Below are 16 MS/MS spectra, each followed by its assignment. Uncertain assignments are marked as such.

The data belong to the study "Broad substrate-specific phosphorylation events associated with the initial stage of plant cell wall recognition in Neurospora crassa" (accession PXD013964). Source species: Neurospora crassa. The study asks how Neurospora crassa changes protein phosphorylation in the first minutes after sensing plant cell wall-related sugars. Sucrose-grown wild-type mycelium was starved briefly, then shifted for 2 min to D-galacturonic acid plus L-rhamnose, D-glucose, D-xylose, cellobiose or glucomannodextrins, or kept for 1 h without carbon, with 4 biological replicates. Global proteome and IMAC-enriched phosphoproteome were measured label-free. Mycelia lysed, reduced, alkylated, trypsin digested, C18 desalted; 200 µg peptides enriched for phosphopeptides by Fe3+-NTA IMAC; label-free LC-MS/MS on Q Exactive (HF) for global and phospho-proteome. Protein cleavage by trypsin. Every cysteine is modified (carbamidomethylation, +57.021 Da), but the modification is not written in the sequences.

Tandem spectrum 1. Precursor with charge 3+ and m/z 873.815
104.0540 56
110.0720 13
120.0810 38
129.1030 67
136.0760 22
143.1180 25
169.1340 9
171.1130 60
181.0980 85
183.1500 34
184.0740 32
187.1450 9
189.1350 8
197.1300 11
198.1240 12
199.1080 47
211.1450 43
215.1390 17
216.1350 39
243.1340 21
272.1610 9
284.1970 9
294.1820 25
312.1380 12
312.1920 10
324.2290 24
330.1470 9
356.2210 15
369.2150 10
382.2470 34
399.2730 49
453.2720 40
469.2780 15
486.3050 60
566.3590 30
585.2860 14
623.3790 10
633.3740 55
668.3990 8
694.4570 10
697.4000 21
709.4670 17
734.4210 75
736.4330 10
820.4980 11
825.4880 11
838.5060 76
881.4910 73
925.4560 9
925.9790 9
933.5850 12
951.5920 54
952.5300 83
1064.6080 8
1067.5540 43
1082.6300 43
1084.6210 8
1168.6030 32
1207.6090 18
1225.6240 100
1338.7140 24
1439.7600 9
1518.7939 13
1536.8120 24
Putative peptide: none found

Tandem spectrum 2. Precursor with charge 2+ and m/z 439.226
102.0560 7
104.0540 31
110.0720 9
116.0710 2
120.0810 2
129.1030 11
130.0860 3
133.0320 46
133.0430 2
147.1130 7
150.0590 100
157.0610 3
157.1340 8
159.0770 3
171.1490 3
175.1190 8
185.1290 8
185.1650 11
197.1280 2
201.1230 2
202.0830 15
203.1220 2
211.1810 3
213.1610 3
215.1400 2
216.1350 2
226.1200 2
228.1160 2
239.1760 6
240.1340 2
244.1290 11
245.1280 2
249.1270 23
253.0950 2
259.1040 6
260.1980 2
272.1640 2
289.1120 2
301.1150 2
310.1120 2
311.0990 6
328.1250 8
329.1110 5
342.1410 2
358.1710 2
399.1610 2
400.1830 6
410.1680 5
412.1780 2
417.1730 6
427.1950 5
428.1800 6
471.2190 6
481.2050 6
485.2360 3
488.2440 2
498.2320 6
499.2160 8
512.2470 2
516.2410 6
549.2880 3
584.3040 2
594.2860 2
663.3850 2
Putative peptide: not identified

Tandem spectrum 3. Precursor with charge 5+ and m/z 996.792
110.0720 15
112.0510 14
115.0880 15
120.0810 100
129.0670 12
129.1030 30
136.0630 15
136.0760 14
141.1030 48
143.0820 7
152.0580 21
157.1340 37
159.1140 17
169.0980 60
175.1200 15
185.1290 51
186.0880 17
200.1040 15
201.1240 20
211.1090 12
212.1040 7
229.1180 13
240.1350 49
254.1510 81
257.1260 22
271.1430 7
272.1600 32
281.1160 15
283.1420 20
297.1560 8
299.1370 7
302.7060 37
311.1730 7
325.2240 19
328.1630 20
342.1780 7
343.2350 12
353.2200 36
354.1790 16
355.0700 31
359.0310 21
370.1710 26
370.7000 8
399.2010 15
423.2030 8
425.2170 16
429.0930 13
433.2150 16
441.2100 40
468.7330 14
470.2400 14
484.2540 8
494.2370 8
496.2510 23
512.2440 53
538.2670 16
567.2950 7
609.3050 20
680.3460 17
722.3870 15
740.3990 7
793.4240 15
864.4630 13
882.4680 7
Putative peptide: unassigned

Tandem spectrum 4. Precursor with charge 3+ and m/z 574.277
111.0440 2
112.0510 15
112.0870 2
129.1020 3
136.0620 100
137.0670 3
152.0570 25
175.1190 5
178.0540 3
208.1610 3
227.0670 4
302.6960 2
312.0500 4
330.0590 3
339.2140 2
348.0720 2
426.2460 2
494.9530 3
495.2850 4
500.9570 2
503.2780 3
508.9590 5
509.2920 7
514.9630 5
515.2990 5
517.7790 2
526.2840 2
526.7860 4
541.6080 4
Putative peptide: none found

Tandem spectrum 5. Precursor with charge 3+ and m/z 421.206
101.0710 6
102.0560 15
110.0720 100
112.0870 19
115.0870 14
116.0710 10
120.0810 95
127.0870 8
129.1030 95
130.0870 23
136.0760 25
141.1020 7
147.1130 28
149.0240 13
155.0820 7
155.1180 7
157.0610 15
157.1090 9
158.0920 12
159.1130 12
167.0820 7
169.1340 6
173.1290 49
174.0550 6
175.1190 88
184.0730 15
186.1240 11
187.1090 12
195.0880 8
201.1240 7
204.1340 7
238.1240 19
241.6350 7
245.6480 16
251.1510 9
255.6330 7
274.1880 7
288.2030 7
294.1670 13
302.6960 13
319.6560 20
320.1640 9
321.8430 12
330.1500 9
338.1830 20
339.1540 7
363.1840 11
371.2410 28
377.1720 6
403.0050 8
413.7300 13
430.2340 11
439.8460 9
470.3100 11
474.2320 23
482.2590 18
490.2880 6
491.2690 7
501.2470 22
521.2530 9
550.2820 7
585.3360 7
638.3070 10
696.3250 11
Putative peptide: SLHLRT(+79.97)PSDR
Probability: 0.80
Not ruled out: none found
Assignments:
m/z 110.0720: immonium H
m/z 175.1190: y1
m/z 173.1290: a2
m/z 474.2320: y4
m/z 338.1830: b3
m/z 112.0870: immonium R-NH3
m/z 482.2590: y8-H3PO4²⁺
m/z 413.7300: y7-H3PO4²⁺
m/z 158.0920: y1-NH3
m/z 157.1090: y1-H2O
m/z 201.1240: b2

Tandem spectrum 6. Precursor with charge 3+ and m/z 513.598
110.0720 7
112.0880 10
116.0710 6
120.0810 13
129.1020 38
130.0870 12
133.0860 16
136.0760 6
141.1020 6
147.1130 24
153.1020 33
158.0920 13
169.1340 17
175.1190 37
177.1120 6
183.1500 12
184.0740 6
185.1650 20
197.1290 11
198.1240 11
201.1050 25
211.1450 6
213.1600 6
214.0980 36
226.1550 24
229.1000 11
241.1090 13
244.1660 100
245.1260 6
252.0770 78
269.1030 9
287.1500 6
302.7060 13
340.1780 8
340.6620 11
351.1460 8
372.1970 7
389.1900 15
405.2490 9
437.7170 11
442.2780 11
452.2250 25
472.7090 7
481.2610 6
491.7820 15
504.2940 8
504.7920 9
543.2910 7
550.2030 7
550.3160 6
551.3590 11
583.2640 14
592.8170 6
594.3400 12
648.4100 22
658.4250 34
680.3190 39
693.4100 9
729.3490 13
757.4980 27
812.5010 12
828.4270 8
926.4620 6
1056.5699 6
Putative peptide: IPMPRDT(+79.97)PPPIPK
Probability: 0.90
Not ruled out: none found
Chemical formula: C67H112N17O20PS
Matched intensity: 29%
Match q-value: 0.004
Order taken from the database: I1-P2, M3-T7, P9-I11
Assignments:
m/z 244.1660: y2
m/z 129.1020: y1-H2O
m/z 147.1130: y1
m/z 226.1550: y2-H2O
m/z 648.4100: y6
m/z 583.2640: b10-NH3²⁺
m/z 183.1500: a2
m/z 130.0870: y1-NH3
m/z 551.3590: y5
m/z 112.0880: immonium R-NH3
m/z 405.2490: internal PPPI
m/z 550.2030: internal PRDT(+79.97)
m/z 211.1450: b2
m/z 550.3160: y10-H3PO4²⁺

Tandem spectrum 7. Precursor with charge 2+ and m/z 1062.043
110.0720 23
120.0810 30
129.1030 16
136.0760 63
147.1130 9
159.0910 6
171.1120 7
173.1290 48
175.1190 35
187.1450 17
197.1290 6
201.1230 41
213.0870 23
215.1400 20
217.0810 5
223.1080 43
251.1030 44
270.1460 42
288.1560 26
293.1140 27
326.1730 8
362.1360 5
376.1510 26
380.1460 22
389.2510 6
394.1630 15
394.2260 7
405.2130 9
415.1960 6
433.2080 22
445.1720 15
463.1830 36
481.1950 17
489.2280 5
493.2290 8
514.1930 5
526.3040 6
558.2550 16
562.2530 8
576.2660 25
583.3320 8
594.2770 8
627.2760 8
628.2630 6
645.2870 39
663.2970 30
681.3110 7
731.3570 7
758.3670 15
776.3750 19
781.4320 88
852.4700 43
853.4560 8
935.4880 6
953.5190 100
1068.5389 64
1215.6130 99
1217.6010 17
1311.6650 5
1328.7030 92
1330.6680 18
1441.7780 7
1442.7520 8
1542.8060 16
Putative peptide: not identified

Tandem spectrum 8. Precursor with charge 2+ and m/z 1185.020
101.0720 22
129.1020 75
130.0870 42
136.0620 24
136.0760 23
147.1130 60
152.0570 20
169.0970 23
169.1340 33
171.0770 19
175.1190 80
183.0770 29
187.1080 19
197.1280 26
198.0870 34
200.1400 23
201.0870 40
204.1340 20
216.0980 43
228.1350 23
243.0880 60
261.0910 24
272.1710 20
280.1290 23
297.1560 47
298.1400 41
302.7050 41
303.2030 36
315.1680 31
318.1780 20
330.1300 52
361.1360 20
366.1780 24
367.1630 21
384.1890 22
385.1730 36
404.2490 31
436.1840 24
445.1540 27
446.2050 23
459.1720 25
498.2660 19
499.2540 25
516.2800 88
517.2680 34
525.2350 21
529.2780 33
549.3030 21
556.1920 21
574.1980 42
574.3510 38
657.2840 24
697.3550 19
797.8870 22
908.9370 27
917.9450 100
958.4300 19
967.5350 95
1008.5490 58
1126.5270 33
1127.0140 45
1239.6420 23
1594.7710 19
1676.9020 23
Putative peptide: unidentified

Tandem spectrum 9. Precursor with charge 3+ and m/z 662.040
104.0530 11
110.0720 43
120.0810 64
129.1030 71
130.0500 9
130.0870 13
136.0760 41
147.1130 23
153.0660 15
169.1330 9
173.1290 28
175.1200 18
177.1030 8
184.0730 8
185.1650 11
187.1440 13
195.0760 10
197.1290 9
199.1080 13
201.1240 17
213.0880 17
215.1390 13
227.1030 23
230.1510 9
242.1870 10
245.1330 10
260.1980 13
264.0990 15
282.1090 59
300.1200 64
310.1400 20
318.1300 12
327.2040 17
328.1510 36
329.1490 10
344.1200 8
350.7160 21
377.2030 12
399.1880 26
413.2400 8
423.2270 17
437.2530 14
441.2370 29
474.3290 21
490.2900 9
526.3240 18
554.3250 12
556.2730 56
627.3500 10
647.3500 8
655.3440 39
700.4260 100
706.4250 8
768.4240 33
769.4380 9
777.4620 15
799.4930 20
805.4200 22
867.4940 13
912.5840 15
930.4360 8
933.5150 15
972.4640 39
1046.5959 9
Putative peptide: no reliable match

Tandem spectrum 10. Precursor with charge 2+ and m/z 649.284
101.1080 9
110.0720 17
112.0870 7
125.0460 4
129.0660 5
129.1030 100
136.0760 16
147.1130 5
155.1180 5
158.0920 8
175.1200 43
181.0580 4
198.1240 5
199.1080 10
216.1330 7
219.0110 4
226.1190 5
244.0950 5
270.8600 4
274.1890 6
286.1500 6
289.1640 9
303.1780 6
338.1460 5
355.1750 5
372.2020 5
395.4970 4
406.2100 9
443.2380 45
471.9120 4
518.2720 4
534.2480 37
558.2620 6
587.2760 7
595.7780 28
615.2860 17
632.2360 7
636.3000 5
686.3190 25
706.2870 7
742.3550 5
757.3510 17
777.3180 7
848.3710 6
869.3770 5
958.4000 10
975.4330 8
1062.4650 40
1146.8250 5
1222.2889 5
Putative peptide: unknown

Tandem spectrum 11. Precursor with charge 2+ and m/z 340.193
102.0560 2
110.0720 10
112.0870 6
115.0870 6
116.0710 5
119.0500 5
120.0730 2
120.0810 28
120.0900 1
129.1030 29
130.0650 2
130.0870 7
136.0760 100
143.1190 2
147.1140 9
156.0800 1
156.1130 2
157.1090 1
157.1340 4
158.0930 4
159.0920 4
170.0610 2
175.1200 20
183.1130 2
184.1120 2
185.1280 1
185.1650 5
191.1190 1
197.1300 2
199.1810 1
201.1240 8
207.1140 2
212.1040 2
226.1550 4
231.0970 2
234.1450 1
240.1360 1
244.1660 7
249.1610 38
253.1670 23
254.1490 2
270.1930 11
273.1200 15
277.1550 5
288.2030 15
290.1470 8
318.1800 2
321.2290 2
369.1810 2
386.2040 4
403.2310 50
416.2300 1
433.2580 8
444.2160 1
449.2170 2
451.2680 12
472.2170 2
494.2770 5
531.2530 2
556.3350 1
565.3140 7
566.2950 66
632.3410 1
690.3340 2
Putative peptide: IYAGGAK
Probability: 0.25
Not ruled out: none found
Assignments:
m/z 136.0760: immonium Y
m/z 566.2950: y6
m/z 403.2310: y5
m/z 249.1610: a2
m/z 129.1030: y1-H2O
m/z 147.1140: y1
m/z 201.1240: y2-NH3
m/z 130.0870: y1-NH3
m/z 277.1550: b2
m/z 386.2040: y5-NH3
m/z 444.2160: b5-H2O

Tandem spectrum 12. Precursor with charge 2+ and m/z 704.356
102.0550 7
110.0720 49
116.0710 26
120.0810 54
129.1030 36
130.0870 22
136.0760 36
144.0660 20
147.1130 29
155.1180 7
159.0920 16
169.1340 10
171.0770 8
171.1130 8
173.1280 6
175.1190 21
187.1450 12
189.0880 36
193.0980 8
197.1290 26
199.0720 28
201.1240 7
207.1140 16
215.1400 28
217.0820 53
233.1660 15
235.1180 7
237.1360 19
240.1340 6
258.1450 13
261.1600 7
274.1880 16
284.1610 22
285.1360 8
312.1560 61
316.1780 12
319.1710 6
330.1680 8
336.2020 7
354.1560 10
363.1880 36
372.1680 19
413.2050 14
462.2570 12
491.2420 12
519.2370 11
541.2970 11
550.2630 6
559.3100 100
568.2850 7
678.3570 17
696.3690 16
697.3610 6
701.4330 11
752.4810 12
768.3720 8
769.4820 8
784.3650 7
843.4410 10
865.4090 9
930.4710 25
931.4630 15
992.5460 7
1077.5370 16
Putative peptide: DTLFSFHPVSEK isolated at M+1
Probability: 0.90
Not ruled out: none found
Chemical formula: C65H95N15O20
Matched intensity: 70%
Order taken from the database: D1-T2, S10-E11
Assignments:
m/z 559.3100: y5
m/z 312.1560: b3-H2O
m/z 120.0810: immonium F
m/z 217.0820: b2
m/z 110.0720: immonium H
m/z 189.0880: a2
m/z 129.1030: y1-H2O
m/z 363.1880: y3
m/z 147.1130: y1
m/z 199.0720: b2-H2O
m/z 215.1400: internal TL
m/z 197.1290: internal PV
m/z 930.4710: y8
m/z 130.0870: y1-NH3
m/z 284.1610: internal PVS
m/z 372.1680: internal SFH
m/z 678.3570: y6-H2O
m/z 696.3690: y6
m/z 1077.5370: y9
m/z 233.1660: internal LF-CO
m/z 413.2050: internal PVSE
m/z 258.1450: y2-H2O
m/z 187.1450: internal TL-CO
m/z 462.2570: y4
m/z 541.2970: y5-H2O
m/z 519.2370: internal FSFH
m/z 843.4410: y7
m/z 169.1340: internal PV-CO
m/z 354.1560: internal SFH-H2O
m/z 330.1680: b3
m/z 285.1360: internal FH
m/z 102.0550: immonium E
m/z 235.1180: internal HP
m/z 261.1600: internal LF

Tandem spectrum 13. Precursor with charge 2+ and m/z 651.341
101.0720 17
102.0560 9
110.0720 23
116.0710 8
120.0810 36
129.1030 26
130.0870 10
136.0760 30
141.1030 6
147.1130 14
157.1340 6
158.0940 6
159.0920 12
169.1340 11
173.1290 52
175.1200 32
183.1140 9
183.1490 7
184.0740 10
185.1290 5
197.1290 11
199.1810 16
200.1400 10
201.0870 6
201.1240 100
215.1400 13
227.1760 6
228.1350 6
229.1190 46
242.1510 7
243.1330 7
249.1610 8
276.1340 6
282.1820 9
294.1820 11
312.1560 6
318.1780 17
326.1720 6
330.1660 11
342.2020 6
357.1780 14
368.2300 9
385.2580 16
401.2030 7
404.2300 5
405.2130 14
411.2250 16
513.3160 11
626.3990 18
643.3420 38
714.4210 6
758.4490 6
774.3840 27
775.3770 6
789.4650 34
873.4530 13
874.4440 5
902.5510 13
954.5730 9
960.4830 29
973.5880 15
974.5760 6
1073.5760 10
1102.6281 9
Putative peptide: VNKGGNVIDSNGK
Probability: 0.60
Not ruled out: none found
Assignments:
m/z 960.4830: y10
m/z 129.1030: y1-H2O
m/z 318.1780: y3
m/z 147.1130: y1
m/z 405.2130: y4
m/z 130.0870: y1-NH3

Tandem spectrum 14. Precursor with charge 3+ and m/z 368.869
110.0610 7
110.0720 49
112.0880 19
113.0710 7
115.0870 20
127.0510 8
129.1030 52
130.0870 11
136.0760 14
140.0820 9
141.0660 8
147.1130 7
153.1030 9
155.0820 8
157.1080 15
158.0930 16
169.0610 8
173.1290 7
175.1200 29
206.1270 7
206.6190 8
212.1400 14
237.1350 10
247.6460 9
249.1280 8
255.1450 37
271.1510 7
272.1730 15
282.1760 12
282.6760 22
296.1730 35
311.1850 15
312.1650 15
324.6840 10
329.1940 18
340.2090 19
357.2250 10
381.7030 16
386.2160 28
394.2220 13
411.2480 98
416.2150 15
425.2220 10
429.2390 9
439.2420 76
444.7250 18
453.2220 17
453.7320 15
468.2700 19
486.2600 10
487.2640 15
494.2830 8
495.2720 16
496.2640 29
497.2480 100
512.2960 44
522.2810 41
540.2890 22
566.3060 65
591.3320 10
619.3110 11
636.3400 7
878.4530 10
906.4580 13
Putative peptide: RPDQFGRTK
Probability: 0.30
Not ruled out: none found
Assignments:
m/z 497.2480: b4
m/z 129.1030: y1-H2O
m/z 112.0880: immonium R-NH3
m/z 130.0870: y1-NH3
m/z 237.1350: b2-NH3
m/z 591.3320: y5-NH3
m/z 249.1280: b4²⁺
m/z 147.1130: y1

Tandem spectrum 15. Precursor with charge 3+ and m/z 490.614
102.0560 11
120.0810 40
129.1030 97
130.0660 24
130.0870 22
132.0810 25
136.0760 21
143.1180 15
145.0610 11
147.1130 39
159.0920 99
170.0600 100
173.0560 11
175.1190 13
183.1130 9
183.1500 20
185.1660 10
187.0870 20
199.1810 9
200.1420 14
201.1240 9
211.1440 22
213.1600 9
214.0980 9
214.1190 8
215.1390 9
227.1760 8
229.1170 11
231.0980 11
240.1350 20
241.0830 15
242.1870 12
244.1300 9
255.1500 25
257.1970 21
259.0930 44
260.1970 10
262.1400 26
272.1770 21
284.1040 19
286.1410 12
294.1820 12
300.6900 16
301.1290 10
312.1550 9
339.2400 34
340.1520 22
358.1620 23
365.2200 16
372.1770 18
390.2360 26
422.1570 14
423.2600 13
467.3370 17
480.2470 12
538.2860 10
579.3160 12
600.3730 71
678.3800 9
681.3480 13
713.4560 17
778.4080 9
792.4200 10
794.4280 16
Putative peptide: unidentified

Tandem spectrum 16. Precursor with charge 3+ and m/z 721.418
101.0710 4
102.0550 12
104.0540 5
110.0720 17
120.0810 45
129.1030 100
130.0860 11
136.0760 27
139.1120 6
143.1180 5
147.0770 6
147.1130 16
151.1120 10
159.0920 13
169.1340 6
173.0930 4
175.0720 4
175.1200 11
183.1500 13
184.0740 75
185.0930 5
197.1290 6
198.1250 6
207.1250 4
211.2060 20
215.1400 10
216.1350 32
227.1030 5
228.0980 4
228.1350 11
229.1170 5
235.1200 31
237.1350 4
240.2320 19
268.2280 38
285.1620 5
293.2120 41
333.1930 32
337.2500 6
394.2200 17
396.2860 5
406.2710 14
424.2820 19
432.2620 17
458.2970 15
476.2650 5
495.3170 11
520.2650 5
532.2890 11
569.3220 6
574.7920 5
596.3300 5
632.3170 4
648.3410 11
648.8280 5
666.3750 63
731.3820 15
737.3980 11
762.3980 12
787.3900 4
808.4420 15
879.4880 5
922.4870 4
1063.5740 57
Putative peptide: unidentified